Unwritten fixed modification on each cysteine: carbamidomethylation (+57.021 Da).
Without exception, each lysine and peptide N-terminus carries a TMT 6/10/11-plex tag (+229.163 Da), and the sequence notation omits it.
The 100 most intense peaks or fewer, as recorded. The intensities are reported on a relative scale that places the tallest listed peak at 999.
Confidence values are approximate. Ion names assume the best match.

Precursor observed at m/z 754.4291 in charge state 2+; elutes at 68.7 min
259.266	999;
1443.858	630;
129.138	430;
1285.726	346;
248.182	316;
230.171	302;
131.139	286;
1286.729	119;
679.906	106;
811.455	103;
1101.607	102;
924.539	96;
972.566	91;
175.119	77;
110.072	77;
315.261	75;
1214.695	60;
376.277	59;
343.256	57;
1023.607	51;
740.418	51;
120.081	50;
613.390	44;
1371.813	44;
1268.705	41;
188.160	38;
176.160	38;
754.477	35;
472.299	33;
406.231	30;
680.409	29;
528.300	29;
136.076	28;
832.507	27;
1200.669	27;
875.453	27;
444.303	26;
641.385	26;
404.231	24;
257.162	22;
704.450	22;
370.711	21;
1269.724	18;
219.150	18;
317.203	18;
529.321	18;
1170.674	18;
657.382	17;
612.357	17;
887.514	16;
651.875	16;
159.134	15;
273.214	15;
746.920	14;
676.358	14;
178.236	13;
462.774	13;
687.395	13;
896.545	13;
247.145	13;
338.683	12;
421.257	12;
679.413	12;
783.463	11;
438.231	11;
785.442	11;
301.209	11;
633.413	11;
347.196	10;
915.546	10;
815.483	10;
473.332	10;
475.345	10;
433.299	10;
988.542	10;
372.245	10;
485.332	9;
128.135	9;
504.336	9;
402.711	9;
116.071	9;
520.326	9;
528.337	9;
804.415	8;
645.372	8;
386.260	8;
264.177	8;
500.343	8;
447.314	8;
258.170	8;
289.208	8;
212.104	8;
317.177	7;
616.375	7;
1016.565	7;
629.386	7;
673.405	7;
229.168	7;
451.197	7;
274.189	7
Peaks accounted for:
  120.08 immonium F
  128.14 reporter
  129.14 reporter
  131.14 reporter
  175.12 y1
  230.17 tag ion
  257.16 y2-NH3
  274.19 y2
  315.26 a1
  343.26 b1
  404.23 y3-NH3
  421.26 y3
  444.30 a2
  472.30 b2
  520.33 y4
  529.32 b3
  612.36 b4-CH4SO
  633.41 y5
  676.36 b4
  704.45 y6
  740.42 b5-CH4SO
  804.42 b5
  811.46 b6-CH4SO
  815.48 y7-NH3
  832.51 y7
  875.45 b6
  915.55 y8-CH4SO
  924.54 b7-CH4SO
  972.57 y9-CH4SO
  988.54 b7
  1023.61 b8-CH4SO
  1101.61 y10-CH4SO
  1170.67 b9-CH4SO
Candidate sequences: {"LEGM[Oxidation]QALVFVR": "90%"}
Mods: oxidation on M4
Theoretical neutral mass: 1506.8431 Da
Intensity explained: 37%
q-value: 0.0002
From protein: Probable ATP-dependent RNA helicase YfmL (yfmL, O34750)
Residues: 239-249
Species: Bacillus subtilis
Observed mass: 1506.844 Da
Order not shown by the fragments: none

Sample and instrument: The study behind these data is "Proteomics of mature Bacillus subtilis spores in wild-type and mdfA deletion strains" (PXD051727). Sampled organism(s): Bacillus subtilis PY79. Conditions of this sample: strain: PY79; material: mature spores; extract: high pH reversed-phase peptide fraction; fraction: 7. Protease: trypsin. Instrument of acquisition: Orbitrap Fusion.